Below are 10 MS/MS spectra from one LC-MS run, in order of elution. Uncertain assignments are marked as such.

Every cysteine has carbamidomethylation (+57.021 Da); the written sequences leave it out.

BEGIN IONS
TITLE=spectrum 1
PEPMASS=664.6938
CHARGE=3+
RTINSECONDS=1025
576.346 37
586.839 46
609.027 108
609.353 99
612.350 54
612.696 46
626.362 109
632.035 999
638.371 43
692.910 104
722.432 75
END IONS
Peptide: S(+79.97)VGQRPVPGVGRPKPQPR
Probability: 60%
Next best: none found
Measured neutral mass: 1991.060 Da
Peak identities: b12-98(2+) (586.839), y17(3+) (609.027), p-98(3+) (632.035), y13(2+) (692.910), y6 (722.432)

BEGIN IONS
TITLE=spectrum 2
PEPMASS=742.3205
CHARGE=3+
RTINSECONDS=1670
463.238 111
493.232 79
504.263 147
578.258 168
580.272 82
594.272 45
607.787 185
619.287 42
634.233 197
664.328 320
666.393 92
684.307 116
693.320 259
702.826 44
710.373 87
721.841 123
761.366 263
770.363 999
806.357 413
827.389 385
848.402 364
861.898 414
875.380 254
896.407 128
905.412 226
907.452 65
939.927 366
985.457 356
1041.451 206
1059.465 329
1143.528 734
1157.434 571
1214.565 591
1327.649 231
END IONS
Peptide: VMSSS(+79.97)NPDLAGTHSAADEEVK
Probability: 70%
Next best: VMSS(+79.97)SNPDLAGTHSAADEEVK, probability 20%; VMS(+79.97)SSNPDLAGTHSAADEEVK, probability 5%
Protein: Dedicator of cytokinesis protein 8 (DOCK8, Q8NF50)
Measured neutral mass: 2223.940 Da
Peak identities (first sequence): y9(2+) (493.232), y4 (504.263), y12(2+) (607.787), y5 (619.287), y13(2+) (664.328), y14(2+) (721.841), y7 (761.366), y15(2+) (770.363), y16(2+) (827.389), y8 (848.402), y17-98(2+) (861.898), y18-98(2+) (905.412), y9 (985.457), y11 (1143.528), y12 (1214.565), y13 (1327.649)

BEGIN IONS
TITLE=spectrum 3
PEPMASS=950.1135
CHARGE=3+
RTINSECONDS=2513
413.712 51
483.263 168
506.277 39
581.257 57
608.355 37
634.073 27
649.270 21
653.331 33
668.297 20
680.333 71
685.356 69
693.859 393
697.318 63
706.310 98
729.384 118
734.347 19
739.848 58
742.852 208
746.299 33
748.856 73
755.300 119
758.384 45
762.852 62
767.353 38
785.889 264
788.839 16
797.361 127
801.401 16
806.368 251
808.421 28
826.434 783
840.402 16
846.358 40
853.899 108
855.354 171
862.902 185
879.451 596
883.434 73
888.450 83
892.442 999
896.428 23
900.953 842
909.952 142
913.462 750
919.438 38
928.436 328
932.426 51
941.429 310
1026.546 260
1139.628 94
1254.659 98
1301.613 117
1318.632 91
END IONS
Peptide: LSPHAFKTES(+79.97)GEETDLISPPQEEVK
Probability: 35%
Next best: LSPHAFKT(+79.97)ESGEETDLISPPQEEVK, probability 30%; LSPHAFKTESGEET(+79.97)DLISPPQEEVK, probability 10%; LS(+79.97)PHAFKTESGEETDLISPPQEEVK, probability 10%
Protein: Trans-Golgi network integral membrane protein 2 (TGOLN2, O43493)
Measured neutral mass: 2847.319 Da
Peak identities (first sequence): y7(2+) (413.712), b5 (506.277), b10-17(2+) (581.257), b6 (653.331), y6 (729.384), b14-98(2+) (748.856), b14-18(2+) (788.839), b15-98(2+) (806.368), y7-18 (808.421), y7 (826.434), b15-18(2+) (846.358), b15(2+) (855.354), b16-98(2+) (862.902), y8-17 (896.428), y8 (913.462), b17-98(2+) (919.438), y9 (1026.546), y10 (1139.628), y11 (1254.659)

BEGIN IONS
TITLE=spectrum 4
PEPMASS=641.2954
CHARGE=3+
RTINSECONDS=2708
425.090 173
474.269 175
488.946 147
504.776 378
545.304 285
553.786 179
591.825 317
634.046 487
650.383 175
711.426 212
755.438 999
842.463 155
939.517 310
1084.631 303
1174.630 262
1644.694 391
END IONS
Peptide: AATESVPCS(+79.97)PSPLAGEIR
Probability: 80%
Next best: AATES(+79.97)VPCSPSPLAGEIR, probability 5%
Protein: Uncharacterized protein C19orf47 (C19orf47, Q8N9M1)
Measured neutral mass: 1920.864 Da
Peak identities (first sequence): int PCS(+79.97) (425.090), y4 (474.269), y10-98(2+) (504.776), y5 (545.304), y7 (755.438), y8 (842.463), y9 (939.517)

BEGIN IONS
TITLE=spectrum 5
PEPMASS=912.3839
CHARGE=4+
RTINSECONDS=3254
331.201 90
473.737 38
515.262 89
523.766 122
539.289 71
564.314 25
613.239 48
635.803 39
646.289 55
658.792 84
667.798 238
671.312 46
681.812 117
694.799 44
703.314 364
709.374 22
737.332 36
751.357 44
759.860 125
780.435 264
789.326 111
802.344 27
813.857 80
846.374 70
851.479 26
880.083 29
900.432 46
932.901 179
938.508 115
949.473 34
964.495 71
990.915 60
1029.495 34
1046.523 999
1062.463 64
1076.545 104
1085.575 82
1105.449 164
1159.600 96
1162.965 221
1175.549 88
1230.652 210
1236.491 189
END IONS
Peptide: KS(+79.97)PYGPPPTGLFDDDDGDDDDDFFSAPHSKPSK
Probability: 90%
Next best: none found
Molecular formula: C157H221N38O61P
Theoretical neutral mass: 3645.5097 Da
Measured neutral mass: 3645.506 Da
Peak identities: y3 (331.201), b5-98 (515.262), b11-98(2+) (539.289), b5 (613.239), b7-98 (709.374), y7 (780.435), b7-18 (789.326), y8 (851.479), y17(2+) (932.901), y9 (938.508), b10-98 (964.495), b10 (1062.463), y10 (1085.575), y20(2+) (1105.449), y21(2+) (1162.965), b11 (1175.549), y22(2+) (1236.491)

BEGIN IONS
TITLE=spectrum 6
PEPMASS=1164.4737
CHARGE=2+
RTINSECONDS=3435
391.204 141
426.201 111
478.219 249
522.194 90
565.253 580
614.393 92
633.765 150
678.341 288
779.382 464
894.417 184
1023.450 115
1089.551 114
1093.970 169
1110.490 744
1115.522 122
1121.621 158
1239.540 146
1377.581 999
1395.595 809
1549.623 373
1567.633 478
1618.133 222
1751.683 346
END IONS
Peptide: LSLFSDGDSS(+79.97)ESEDTLSSSER
Probability: 70%
Next best: LSLFSDGDS(+79.97)SESEDTLSSSER, probability 30%
Protein: Serine/threonine-protein kinase VRK3 (VRK3, Q8IV63)
Measured neutral mass: 2326.933 Da
Peak identities (first sequence): y4 (478.219), y5 (565.253), y6 (678.341), y7 (779.382), y8 (894.417), y9 (1023.450), y10 (1110.490), y11 (1239.540), y13-98 (1395.595), y15-98 (1567.633)

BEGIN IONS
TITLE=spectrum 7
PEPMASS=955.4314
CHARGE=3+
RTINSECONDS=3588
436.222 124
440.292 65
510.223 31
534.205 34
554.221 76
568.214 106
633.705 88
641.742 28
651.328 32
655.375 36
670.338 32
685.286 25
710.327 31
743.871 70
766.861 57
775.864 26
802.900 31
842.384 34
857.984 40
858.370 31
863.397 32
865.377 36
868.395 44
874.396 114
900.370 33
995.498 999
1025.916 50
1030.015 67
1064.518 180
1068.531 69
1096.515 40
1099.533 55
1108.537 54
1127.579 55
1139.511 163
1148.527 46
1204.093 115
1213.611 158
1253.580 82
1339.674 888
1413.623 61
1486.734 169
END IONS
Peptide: GS(+79.97)VPLSSS(+79.97)PPATHFPDETEITNPVPK
Probability: 50%
Next best: GSVPLS(+79.97)SS(+79.97)PPATHFPDETEITNPVPK, probability 20%; GSVPLSS(+79.97)S(+79.97)PPATHFPDETEITNPVPK, probability 10%
Measured neutral mass: 2863.272 Da
Peak identities (first sequence): y4 (440.292), y6 (655.375), y12(2+) (670.338), y13(2+) (743.871), y18(2+) (995.498), y19-98(2+) (1030.015), y10 (1127.579), y12 (1339.674), y13 (1486.734)

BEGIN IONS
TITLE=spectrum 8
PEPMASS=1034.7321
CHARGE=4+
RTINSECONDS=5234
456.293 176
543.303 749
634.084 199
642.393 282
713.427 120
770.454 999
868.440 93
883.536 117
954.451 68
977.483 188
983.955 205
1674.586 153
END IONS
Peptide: AGSSSLTQVTDLAPSLHDLDNIFDNS(+79.97)DDDELGAVSPALR
Probability: 10%
Next best: AGSSS(+79.97)LTQVTDLAPSLHDLDNIFDNSDDDELGAVSPALR, probability 10%; AGSS(+79.97)SLTQVTDLAPSLHDLDNIFDNSDDDELGAVSPALR, probability 10%; AGSSSLTQVTDLAPS(+79.97)LHDLDNIFDNSDDDELGAVSPALR, probability 10%
Measured neutral mass: 4134.899 Da
Peak identities (first sequence): y4 (456.293), y6 (642.393), y7 (713.427), y8 (770.454), y9 (883.536)

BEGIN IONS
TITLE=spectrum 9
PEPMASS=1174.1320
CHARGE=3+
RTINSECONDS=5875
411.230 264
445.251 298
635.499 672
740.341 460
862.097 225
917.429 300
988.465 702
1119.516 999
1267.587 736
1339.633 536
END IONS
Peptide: (-17.03)-QQFHS(+79.97)KPVDS(+79.97)DSDDDPLEAFMAEVEDQAAR
Probability: 20%
Next best: (-17.03)-QQFHS(+79.97)KPVDSDS(+79.97)DDDPLEAFMAEVEDQAAR, probability 20%; (-17.03)-QQFHSKPVDS(+79.97)DS(+79.97)DDDPLEAFMAEVEDQAAR, probability 15%
Measured neutral mass: 3519.374 Da
Peak identities (first sequence): y4 (445.251), y8 (917.429), y9 (988.465), y10 (1119.516)

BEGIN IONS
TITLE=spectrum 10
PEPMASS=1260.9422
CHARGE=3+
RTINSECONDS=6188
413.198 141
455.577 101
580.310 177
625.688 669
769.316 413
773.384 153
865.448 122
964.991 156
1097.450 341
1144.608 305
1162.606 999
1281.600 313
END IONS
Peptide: HLLSEPSTPLSPPGPGDVFFPSLDPVPDS(+79.97)PNFEVI
Probability: 60%
Next best: none found
Measured neutral mass: 3779.805 Da
Peak identities: b5 (580.310), b8 (865.448), b19(2+) (964.991), y9 (1097.450), b11-18 (1144.608), b11 (1162.606)

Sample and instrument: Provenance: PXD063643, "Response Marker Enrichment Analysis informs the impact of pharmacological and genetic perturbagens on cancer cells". The sample was taken from Homo sapiens. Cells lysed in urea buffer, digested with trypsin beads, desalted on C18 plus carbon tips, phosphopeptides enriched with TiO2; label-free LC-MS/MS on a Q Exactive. The sample: strain: MV4-11; material: acute myeloid leukaemia cell line cells; health: acute myeloid leukaemia; treatment: cytarabine; dose: 2 µM; time: 24 h; extract: phosphopeptide enrichment (TiO2). Digested with trypsin. Spectra were acquired on Q Exactive.